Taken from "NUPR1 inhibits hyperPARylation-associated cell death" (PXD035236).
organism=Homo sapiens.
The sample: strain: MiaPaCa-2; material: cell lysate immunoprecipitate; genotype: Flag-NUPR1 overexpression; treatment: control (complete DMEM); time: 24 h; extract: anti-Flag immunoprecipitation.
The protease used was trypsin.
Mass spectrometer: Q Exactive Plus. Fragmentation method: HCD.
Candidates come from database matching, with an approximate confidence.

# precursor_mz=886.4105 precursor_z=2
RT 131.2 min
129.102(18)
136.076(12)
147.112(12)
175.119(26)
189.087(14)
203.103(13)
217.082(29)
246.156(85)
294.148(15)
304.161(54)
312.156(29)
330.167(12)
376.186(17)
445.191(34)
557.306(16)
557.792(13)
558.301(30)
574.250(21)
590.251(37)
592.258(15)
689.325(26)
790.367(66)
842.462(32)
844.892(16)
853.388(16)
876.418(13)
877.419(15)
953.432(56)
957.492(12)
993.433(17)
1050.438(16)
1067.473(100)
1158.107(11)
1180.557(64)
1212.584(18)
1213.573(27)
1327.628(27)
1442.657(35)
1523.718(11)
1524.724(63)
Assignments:
175.12	y(1) +R
304.16	y(2) +E
590.25	y(5) +NGD
689.33	y(6) +V
790.37	y(7) +T
953.43	y(8) +Y
1067.47	y(9) +N
1180.56	y(10) +L
1327.63	y(11) +F
1442.66	y(12) +D
217.08	b(2) +DT
330.17	b(3) +I
445.19	b(4) +D
592.26	b(5) +F
1050.44	y(9)-NH3
312.16	b(3)-H2O
574.25	b(5)-H2O
189.09	a(2)
376.19	int IDF
136.08	imm Y
Possible peptides: {"DTIDFLNYTVNGDER": "99%"}
Modifications: none
Elemental formula: C76H114N20O29
Intensity explained: 60%
Protein: Epidermal growth factor receptor kinase substrate 8 (EPS8, Q12929)
Residues: 389-403
Taxon: Homo sapiens
Measured neutral mass: 1770.806 Da
Order not shown by the fragments: D1-T2, N11-D13